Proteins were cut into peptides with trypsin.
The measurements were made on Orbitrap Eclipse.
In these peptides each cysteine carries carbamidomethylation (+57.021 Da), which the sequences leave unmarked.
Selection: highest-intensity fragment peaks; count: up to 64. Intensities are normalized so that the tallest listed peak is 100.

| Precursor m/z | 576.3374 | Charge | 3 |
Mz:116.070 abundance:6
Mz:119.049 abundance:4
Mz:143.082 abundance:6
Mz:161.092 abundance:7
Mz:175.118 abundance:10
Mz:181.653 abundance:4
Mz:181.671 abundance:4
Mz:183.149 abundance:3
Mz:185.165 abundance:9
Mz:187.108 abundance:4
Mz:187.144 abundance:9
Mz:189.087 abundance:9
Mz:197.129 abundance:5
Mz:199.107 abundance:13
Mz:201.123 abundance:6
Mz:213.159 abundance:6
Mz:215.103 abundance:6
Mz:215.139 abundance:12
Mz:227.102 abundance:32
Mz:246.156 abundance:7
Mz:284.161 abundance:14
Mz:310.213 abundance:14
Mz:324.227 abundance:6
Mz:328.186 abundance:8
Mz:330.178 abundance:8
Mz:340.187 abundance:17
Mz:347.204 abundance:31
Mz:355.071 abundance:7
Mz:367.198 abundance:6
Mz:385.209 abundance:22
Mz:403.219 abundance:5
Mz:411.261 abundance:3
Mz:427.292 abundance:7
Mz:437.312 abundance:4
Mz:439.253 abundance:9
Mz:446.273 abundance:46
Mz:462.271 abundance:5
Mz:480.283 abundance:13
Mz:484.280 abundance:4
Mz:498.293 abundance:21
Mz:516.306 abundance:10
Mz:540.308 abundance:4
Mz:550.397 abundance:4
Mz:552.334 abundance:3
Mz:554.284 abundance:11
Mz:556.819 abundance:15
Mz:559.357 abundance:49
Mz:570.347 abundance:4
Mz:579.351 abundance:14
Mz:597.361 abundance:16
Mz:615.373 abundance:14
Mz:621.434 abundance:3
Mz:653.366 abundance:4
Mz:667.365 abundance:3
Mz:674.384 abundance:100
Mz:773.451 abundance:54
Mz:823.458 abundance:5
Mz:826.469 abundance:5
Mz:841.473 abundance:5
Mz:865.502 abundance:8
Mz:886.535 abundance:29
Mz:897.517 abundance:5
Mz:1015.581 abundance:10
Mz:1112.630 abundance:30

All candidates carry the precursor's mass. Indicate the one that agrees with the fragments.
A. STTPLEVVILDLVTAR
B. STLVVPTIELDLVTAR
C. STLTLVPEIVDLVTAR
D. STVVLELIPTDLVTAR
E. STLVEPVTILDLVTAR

Candidate C.

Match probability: 99%
Fragment ions:
  175.118 y1+
  246.156 y2+
  347.204 y3+
  446.273 y4+
  559.357 y5+
  674.384 y6+
  773.451 y7+
  886.535 y8+
  1015.581 y9+
  1112.630 y10+
  556.819 y10++
  189.087 b2+
  403.219 b4+
  516.306 b5+
  615.373 b6+
  841.473 b8+
  330.178 y3-NH3+
  284.161 b3-H2O+
  385.209 b4-H2O+
  498.293 b5-H2O+
  597.361 b6-H2O+
  823.458 b8-H2O+
  161.092 a2+
  185.165 int LV-CO
  187.108 int VD-CO
  187.144 int TL-CO
  197.129 int VP
  199.107 int PE-CO
  201.123 int VT
  213.159 int LV
  215.103 int VD
  215.139 int TL
  227.102 int PE
  310.213 int LVP
  328.186 int IVD
  340.187 int PEI
  411.261 int TLVP
  427.292 int LTLV
  439.253 int LVPE
  554.284 int PEIVD
  667.365 int PEIVDL